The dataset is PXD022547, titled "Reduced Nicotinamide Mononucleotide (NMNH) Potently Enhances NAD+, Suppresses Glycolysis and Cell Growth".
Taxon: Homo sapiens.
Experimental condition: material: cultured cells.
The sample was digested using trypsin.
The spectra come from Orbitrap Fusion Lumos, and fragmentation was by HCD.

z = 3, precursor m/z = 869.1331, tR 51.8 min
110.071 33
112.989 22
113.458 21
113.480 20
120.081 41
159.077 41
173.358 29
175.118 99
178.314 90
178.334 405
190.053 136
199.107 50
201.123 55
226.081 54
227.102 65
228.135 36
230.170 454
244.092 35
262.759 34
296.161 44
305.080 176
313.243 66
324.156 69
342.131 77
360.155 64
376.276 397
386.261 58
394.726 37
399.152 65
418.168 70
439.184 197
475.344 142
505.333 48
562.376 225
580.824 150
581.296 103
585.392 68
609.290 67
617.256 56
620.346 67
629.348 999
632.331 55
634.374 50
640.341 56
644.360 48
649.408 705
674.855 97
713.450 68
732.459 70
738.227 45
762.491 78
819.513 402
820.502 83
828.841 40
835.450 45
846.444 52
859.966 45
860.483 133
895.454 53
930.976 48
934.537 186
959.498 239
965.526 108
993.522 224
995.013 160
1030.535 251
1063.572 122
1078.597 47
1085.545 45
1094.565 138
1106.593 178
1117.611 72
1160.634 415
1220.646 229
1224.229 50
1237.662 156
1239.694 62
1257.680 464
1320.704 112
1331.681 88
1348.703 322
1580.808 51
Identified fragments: y1 +K(tmt) at 376.276 | y2 +V at 475.344 | y3 +S at 562.376 | y4 +S at 649.408 | y5 +I at 762.491 | y6 +G at 819.513 | y7 +D at 934.537 | y9 +PE at 1160.634 | y9^2+ at 580.824 | y10 +P at 1257.680 | y10^2+ at 629.348 | y19^3+ at 835.450 | b2 +TG at 159.077 | b4 +SN at 360.155 | b7 +EFK(tmt) at 993.522 | b8 +L at 1106.593 | b9 +N at 1220.646 | b10 +Q at 1348.703 | b10^2+ at 674.855 | y10-18^2+ at 620.346 | b10-17 at 1331.681 | a7 at 965.526 | a10 at 1320.704 | PE-28 internal at 199.107 | IS internal at 201.123 | NE-18 internal at 226.081 | PE internal at 227.102 | LN internal at 228.135 | NE internal at 244.092 | PPE internal at 324.156 | PED internal at 342.131 | PEDG internal at 399.152 | PPED internal at 439.184 | FK(tmt) internal at 505.333 | K(tmt)LN internal at 585.392 | PPEDGI internal at 609.290 | EFK(tmt) internal at 634.374 | K(tmt)LNQ internal at 713.450 | FK(tmt)LN internal at 732.459 | immonium F at 120.081 | cleaved tag at 230.170
Top hit: TGSNEFK(tmt)LNQPPEDGISSVK(tmt), confident, 99%
PTMs: a TMT 6/10/11-plex tag on K7 and a TMT 6/10/11-plex tag on K20
Molecular formula: C108[13C]8H187N27[15N]2O38
Bonds covered: 15 of 19
Protein: Mitotic checkpoint protein BUB3 (BUB3, O43684)
Position in protein: 2-21
Protein's organism: Homo sapiens
Measured neutral mass: 2604.377 Da
Order taken from the database: S3-N4, E5-K7, P12-E13